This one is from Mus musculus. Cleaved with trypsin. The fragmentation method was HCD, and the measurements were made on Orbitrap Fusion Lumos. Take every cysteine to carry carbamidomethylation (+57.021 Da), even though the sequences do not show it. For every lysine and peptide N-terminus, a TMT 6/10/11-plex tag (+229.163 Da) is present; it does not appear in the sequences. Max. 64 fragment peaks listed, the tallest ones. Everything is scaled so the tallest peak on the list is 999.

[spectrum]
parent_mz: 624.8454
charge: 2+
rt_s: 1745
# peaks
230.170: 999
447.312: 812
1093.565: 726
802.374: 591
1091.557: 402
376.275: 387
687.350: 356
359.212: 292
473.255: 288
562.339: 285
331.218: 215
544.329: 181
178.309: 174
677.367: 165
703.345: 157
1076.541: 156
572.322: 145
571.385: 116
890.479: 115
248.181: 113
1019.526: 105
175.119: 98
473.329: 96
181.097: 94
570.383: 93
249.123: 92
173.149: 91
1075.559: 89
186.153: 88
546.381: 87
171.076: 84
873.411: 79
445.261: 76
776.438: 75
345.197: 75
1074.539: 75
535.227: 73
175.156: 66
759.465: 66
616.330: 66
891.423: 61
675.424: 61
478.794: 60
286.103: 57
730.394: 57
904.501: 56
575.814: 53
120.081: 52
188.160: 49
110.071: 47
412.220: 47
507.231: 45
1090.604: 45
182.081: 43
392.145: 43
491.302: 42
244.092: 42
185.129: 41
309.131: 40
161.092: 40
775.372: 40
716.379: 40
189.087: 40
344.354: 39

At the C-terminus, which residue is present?
Lysine, i.e. K.

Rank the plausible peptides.
ENVDDAK [99%]

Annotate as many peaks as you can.
m/z 376.275: y1
m/z 447.312: y2
m/z 562.339: y3
m/z 677.367: y4
m/z 776.438: y5
m/z 890.479: y6
m/z 359.212: b1
m/z 473.255: b2
m/z 572.322: b3
m/z 687.350: b4
m/z 802.374: b5
m/z 873.411: b6
m/z 331.218: a1
m/z 445.261: a2
m/z 544.329: a3
m/z 616.330: p-NH3^2
m/z 230.170: whole tag

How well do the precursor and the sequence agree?
The error is -0.1 ppm, given a calculated m/z of 624.8454.

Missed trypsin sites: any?
None were missed.